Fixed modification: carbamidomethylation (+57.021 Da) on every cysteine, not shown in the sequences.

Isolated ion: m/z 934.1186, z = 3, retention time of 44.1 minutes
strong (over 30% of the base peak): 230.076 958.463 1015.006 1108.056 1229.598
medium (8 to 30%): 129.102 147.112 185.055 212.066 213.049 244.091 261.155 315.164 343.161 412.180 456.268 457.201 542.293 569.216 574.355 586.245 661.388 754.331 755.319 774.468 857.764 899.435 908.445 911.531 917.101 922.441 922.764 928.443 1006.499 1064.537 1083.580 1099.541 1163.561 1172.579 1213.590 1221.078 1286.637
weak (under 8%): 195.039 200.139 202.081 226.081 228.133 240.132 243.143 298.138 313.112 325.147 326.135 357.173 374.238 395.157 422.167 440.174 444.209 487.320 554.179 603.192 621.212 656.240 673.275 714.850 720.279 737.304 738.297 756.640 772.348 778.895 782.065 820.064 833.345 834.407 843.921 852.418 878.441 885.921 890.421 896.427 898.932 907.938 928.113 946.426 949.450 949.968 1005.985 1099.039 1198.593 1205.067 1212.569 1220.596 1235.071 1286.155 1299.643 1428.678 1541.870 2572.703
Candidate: DNLNESVITEEKETDGDHLSSLLNK (99%)
PTMs: none | Molecular formula: C116H190N32O48 | Explained intensity: 83% | Backbone bonds with an ion: 21 of 24 | From protein: Protein kintoun (DNAAF2, Q9NVR5) | Residues: 768-792 | Taxon: Homo sapiens | Precursor neutral mass: 2799.334 Da | Residues whose order the peaks leave open: D1-N2, G16-D17
Assigned peaks: y1+ (147.112), y2+ (261.155), y3+ (374.238), y4+ (487.320), y5+ (574.355), y6+ (661.388), y7+ (774.468), y8+ (911.531), y8++ (456.268), y10+ (1083.580), y10++ (542.293), y11+ (1198.593), y12+ (1299.643), y13+ (1428.678), y13++ (714.850), y14++ (778.895), y16++ (907.938), y17++ (958.463), y18++ (1015.006), y19++ (1064.537), y20++ (1108.056), y21++ (1172.579), y22++ (1229.598), y22+++ (820.064), y23++ (1286.155), y23+++ (857.764), b2+ (230.076), b3+ (343.161), b4+ (457.201), b5+ (586.245), b6+ (673.275), b7+ (772.348), y1-H2O+ (129.102), y2-H2O+ (243.143), y15-H2O++ (834.407), y16-H2O++ (898.932), y16-NH3++ (899.435), y17-H2O++ (949.450), y18-NH3++ (1006.499), y20-H2O++ (1099.039), y20-NH3++ (1099.541), y21-H2O++ (1163.561), y22-H2O++ (1220.596), y22-NH3++ (1221.078), b2-H2O+ (212.066), b2-NH3+ (213.049), b3-H2O+ (325.147), b3-NH3+ (326.135), b4-NH3+ (440.174), b5-NH3+ (569.216), b7-H2O+ (754.331), b7-NH3+ (755.319), b22-H2O++ (1205.067), a2+ (202.081), a3+ (315.164), precursor-H2O+++ (928.113), precursor-NH3+++ (928.443), int. NL-CO (200.139), int. NE-H2O (226.081), int. NL (228.133), int. NE (244.091), int. LNE (357.173), int. LNES (444.209)

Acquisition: Material from Homo sapiens was analysed. Protein digestion was performed with trypsin. Fragmentation method: HCD.